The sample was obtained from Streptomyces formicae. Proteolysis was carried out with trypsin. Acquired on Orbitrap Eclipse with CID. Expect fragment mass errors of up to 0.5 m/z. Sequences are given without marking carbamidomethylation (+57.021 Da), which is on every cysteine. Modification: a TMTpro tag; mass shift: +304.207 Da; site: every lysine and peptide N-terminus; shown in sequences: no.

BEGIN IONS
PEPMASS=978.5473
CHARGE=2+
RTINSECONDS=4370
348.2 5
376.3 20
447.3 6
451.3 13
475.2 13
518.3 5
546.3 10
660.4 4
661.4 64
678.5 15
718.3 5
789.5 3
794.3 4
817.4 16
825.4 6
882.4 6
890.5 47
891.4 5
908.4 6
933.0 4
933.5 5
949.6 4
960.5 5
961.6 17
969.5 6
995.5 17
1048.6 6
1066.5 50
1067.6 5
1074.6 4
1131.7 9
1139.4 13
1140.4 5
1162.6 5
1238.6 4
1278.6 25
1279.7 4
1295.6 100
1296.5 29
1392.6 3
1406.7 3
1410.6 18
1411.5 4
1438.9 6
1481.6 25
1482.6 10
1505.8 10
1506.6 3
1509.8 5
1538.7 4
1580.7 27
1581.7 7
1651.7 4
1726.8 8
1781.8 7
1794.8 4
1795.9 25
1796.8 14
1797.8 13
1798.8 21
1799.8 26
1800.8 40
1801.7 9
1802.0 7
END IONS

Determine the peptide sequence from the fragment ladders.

The 2+ precursor ion, m/z 978.5473, has neutral mass 1955.080 Da.

With water plus a proton (19.018) as the starting point, the y ladder from the C-terminus reads:
y1 451.3: +432.3 = K(+304.21)
y3 678.5: +227.2 = a gap consistent with A + R, or L/I + N, or Q + V
y5 890.5: +212.0 = a gap consistent with D + P, or L/I + V
y6 961.6: +71.1 = A
y7 1074.6: +113.0 = L/I
y8 1131.7: +57.1 = G
y10 1438.9: +307.2 = a gap consistent with C(+57.02) + F, or C(+57.02) + M(+15.99)
y11 1509.8: +70.9 = A
y12 1580.7: +70.9 = A
Gap between the last y ion and the whole peptide (MH+): 375.4 = A with the terminal +304.21

b ladder as read from the N-terminus, with a proton (1.007) as the base:
b1 376.3: +375.3 = A with the terminal +304.21
b2 447.3: +71.0 = A
b3 518.3: +71.0 = A
b5 825.4: +307.1 = a gap consistent with C(+57.02) + F, or C(+57.02) + M(+15.99)
b6 882.4: +57.0 = G
b7 995.5: +113.1 = L/I
b8 1066.5: +71.0 = A
b? 1406.7: +340.2 = a gap, not read here
b? 1505.8: +99.1 = V
End of the b ladder to MH+ - H2O: 432.3 = K(+304.21)

Given the precursor mass, the b ion at 1406.7 and the y ion at 678.5 break bonds that are 128.1 apart: Q

Combined: AAA<307.1>GLA<212.0>QVK. These steps give only the mass of each gap. I and L are not distinguished.

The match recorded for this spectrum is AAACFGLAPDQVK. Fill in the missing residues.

C[Carbamidomethyl]F weighs 307.099, for the gap of 307.1.
PD weighs 212.080, for the gap of 212.0.
Peptide mass: 1955.080 Da (calculated).

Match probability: 0.99
Ion assignments: a1 (348.2), b1 (376.3), b2 (447.3), y1 (451.3), b3 (518.3), y3-NH3 or b4-NH3 (661.4), y3 (678.5), b5 (825.4), b6 (882.4), y5 (890.5), y5 isotope (891.4), y6 (961.6), prec-H2O 2+ (969.5), b7 (995.5), b8-H2O (1048.6), b8 (1066.5), b8 isotope (1067.6), y7 (1074.6), y8 (1131.7), b10 or y9 (1278.6), b11 (1406.7), y10 (1438.9), b12 (1505.8), b12 isotope (1506.6), y11 (1509.8), y12 (1580.7), y12 isotope (1581.7)